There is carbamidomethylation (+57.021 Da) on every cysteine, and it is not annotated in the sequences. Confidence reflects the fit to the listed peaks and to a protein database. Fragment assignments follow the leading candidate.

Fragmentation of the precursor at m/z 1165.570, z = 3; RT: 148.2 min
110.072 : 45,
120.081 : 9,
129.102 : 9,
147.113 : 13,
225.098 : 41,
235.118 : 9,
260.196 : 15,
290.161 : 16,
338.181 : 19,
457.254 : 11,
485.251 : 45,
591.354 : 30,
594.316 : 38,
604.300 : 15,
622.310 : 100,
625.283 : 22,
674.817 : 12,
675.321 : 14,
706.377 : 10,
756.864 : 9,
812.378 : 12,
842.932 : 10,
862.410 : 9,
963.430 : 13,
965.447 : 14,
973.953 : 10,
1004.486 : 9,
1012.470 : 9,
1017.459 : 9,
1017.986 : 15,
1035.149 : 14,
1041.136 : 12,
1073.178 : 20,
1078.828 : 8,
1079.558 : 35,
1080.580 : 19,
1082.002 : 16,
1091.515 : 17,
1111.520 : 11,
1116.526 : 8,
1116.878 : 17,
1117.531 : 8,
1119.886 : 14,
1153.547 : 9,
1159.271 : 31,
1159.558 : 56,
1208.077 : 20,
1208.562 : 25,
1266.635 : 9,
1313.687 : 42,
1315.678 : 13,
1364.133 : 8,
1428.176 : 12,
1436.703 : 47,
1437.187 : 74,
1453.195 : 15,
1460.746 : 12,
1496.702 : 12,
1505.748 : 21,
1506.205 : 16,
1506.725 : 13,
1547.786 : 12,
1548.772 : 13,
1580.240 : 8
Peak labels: 147.113 -> y1, 260.196 -> y2, 591.354 -> y5, 706.377 -> y6, 1313.687 -> y11, 1460.746 -> y12, 1547.786 -> y13, 842.932 -> y14++, 1266.635 -> y22++, 1437.187 -> y25++, 1505.748 -> y26++, 1119.886 -> y29+++, 225.098 -> b2, 338.181 -> b3, 485.251 -> b4, 622.310 -> b5, 963.430 -> b8, 625.283 -> b11++, 674.817 -> b12++, 862.410 -> b15++, 1017.986 -> b18++, 1091.515 -> b19++, 1208.562 -> b21++, 129.102 -> y1-H2O, 1428.176 -> y25-H2O++, 1496.702 -> y26-H2O++, 604.300 -> b5-H2O, 965.447 -> b17-H2O++, 457.254 -> a4, 594.316 -> a5, 1159.558 -> parent-H2O+++, 235.118 -> int HP, 110.072 -> imm. H, 120.081 -> imm. F, 675.321 -> b12++ M+1
Top candidate: HSLFHPEDTGQVFQ[+0.9840]VSHSFPHPLYDMSLLK
Match probability: 0.55
Other contenders: HSLFHPEDTGQVFQVSHSFPHPLYDMSLLK isolated at M+1 (0.45)
The extra dalton could be deamidation or an isotope peak.
Species: Homo sapiens
Precursor neutral mass: 3493.688 Da

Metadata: The specimen is from Homo sapiens. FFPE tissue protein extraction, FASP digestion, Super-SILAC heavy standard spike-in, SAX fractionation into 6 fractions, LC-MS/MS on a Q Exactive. Recorded for this sample: material: prostate tissue, FFPE radical prostatectomy; method: Super-SILAC spike-in standard, Q Exactive; extract: whole cell protein extract, FASP digest, SAX fractionation. Digestion protease: trypsin. Fragmentation technique: HCD.